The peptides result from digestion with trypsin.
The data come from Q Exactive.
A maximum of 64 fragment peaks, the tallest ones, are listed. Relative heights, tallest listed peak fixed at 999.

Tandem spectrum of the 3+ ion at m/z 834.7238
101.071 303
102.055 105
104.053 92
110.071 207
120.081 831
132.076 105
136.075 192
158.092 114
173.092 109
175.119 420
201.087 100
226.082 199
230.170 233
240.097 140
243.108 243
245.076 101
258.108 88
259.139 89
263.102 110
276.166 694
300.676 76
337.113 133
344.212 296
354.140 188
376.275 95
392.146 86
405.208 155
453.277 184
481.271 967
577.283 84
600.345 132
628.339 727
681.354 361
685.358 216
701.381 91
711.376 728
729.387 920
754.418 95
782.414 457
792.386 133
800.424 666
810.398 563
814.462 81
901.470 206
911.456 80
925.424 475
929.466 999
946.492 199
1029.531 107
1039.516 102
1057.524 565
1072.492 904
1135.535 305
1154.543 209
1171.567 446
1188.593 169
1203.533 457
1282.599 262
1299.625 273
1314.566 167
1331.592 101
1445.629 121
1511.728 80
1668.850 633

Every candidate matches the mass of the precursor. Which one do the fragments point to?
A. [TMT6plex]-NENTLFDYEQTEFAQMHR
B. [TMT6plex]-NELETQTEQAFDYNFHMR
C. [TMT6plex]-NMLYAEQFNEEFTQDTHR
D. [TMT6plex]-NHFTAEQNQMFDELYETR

(D)

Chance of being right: 99%
Peak labels:
175.119: y1
276.166: y2
405.208: y3
681.354: y5
810.398: y6
925.424: y7
1072.492: y8
1203.533: y9
1331.592: y10
1445.629: y11
344.212: b1
481.271: b2
628.339: b3
729.387: b4
800.424: b5
929.466: b6
1057.524: b7
1171.567: b8
1299.625: b9
158.092: y1-NH3
259.139: y2-NH3
792.386: y6-H2O
1314.566: y10-NH3
711.376: b4-H2O
782.414: b5-H2O
911.456: b6-H2O
1039.516: b7-H2O
1154.543: b8-NH3
577.283: b8-H2O++
1282.599: b9-NH3
453.277: a2
600.345: a3
901.470: a6
1029.531: a7
173.092: int TA
201.087: int AE
240.097: int EQ-H2O
243.108: int QN
245.076: int DE
258.108: int EQ
263.102: int FD
392.146: int FDE
101.071: imm Q
102.055: imm E
104.053: imm M
110.071: imm H
120.081: imm F
136.075: imm Y
230.170: whole tag